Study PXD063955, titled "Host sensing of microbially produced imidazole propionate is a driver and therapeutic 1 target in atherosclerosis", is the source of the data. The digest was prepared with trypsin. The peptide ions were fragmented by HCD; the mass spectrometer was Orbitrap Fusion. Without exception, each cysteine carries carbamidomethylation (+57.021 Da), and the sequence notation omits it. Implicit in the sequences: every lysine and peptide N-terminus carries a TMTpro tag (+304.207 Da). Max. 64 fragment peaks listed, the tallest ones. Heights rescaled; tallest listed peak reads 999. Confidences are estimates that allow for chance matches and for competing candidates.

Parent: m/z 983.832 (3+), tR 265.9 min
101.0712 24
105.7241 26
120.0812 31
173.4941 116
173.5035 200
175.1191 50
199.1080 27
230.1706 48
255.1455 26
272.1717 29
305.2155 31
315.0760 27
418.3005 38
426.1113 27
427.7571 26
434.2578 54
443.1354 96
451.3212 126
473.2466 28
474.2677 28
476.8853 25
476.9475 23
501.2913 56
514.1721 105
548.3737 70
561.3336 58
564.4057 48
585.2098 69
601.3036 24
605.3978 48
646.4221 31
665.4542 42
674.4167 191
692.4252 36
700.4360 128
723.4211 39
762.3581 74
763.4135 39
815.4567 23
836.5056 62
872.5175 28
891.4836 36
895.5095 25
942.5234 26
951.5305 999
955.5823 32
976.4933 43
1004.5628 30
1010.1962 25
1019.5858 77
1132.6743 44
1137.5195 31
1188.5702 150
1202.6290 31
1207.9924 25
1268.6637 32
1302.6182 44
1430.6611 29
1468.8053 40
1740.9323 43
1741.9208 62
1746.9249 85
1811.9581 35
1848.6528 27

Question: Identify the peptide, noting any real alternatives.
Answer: QQLPTFLQQMQNPDTLSAMSNPR (very high, 99%)

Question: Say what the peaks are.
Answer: Imm-Q 101.0712; Imm-F 120.0812; y1+ 175.1191; y2-NH3+ 255.1455; y2+ 272.1717; intact tag 305.2155; y4+ 473.2466; b2+ 561.3336; a3+ 646.4221; b3+ 674.4167; y7+ 762.3581; b5+ 872.5175; y9+ 976.4933; b6+ 1019.5858; b7+ 1132.6743; y11+ 1188.5702; y12+ 1302.6182; y13+ 1430.6611

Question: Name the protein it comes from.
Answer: Ubiquilin-1 (Ubqln1, Q8R317), residues 430 to 452.

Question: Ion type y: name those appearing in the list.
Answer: y1, y2, y4, y7, y9, y11, y12 and y13.